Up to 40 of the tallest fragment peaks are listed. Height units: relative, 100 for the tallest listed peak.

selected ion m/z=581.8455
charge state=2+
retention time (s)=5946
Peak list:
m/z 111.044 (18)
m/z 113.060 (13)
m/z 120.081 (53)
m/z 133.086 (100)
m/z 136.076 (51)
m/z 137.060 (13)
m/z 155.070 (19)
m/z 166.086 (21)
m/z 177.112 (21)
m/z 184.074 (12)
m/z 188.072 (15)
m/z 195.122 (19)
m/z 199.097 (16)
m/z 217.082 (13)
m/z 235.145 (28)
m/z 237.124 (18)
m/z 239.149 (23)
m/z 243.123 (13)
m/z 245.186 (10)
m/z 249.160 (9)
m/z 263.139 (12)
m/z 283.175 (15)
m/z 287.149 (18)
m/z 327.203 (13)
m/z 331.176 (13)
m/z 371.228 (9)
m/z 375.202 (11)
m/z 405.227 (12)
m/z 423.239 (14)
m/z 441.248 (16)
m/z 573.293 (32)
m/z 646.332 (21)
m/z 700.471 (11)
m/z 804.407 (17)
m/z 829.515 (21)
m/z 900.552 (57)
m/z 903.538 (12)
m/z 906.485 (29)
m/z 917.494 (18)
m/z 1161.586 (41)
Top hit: VYAEVSRLLL
Confidence: 0.90
Not ruled out: nothing close
PTMs: none | Elemental formula: C54H91N13O15 | Calculated mass: 1161.6758 Da | Precursor mass error: +0.6 ppm | Matched intensity: 22% | Protein: Tubulin--tyrosine ligase (TTL, Q8NG68) | Protein's organism: Homo sapiens
Peak labels:
136.08: immonium Y
235.15: a2
245.19: y2
263.14: b2
700.47: y6
829.52: y7
900.55: y8

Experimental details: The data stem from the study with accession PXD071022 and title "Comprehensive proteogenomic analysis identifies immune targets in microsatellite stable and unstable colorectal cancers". Source species: Homo sapiens. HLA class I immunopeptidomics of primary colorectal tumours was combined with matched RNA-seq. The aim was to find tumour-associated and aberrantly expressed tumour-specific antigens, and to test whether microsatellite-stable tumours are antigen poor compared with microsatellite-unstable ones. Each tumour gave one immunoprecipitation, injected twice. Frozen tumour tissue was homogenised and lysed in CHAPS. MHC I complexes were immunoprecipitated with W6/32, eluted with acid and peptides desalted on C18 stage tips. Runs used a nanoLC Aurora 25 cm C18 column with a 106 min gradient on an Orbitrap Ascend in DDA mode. Conditions of this sample: material: primary tumor tissue (sigmoid colon); clinical group: colon adenocarcinoma; extract: HLA class I peptides (W6/32 immunoprecipitation). The experiment did not involve protease digestion of the sample. Note that the instrument was Orbitrap Ascend.